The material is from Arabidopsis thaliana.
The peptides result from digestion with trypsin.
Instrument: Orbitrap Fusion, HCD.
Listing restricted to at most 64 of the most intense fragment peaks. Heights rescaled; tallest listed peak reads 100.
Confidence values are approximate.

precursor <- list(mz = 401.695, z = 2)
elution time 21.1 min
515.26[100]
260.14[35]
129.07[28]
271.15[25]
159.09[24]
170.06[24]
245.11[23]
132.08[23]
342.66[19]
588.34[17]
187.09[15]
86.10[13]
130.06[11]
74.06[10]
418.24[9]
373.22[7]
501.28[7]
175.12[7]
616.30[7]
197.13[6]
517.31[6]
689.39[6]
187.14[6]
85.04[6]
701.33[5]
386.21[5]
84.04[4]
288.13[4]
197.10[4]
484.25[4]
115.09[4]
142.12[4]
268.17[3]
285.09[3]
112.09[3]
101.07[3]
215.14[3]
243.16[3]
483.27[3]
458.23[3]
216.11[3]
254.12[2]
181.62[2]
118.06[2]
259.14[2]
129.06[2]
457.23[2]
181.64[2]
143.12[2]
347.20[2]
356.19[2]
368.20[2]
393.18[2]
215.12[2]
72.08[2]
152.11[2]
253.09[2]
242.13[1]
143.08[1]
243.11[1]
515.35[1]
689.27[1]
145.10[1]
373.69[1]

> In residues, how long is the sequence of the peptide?
7 residues in total.

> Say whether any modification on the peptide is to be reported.
None to report.

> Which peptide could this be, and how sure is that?
TWGGRPE, 0.85

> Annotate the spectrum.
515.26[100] y5
260.14[35] a2
129.07[28] ?
271.15[25] int. GGR
159.09[24] immonium W
170.06[24] ?
245.11[23] y2
132.08[23] ?
342.66[19] y6-NH3^2
588.34[17] ?
187.09[15] ?
86.10[13] ?
130.06[11] ?
74.06[10] a1
418.24[9] ?
373.22[7] ?
501.28[7] ?
175.12[7] ?
616.30[7] ?
197.13[6] ?
517.31[6] ?
689.39[6] ?
187.14[6] ?
85.04[6] ?
701.33[5] y6
386.21[5] ?
84.04[4] immonium E-H2O
288.13[4] b2
197.10[4] ?
484.25[4] ?
115.09[4] ?
142.12[4] ?
268.17[3] ?
285.09[3] ?
112.09[3] immonium R-NH3
101.07[3] ?
215.14[3] ?
243.16[3] ?
483.27[3] ?
458.23[3] y4
216.11[3] ?
254.12[2] ?
181.62[2] ?
118.06[2] ?
259.14[2] ?
129.06[2] ?
457.23[2] int. WGGR
181.64[2] ?
143.12[2] ?
347.20[2] ?
356.19[2] ?
368.20[2] int. GGRP
393.18[2] precursor-NH3^2
215.12[2] ?
72.08[2] ?
152.11[2] ?
253.09[2] ?
242.13[1] ?
143.08[1] ?
243.11[1] ?
515.35[1] ?
689.27[1] ?
145.10[1] ?
373.69[1] ?

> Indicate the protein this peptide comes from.
Fructose-bisphosphate aldolase 2, chloroplastic (FBA2, Q944G9), residues 348 to 354 (other genes whose proteins hold it: 1).

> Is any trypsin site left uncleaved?
Zero.

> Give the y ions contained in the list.
y2, y4, y5 and y6.

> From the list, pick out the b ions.
b2.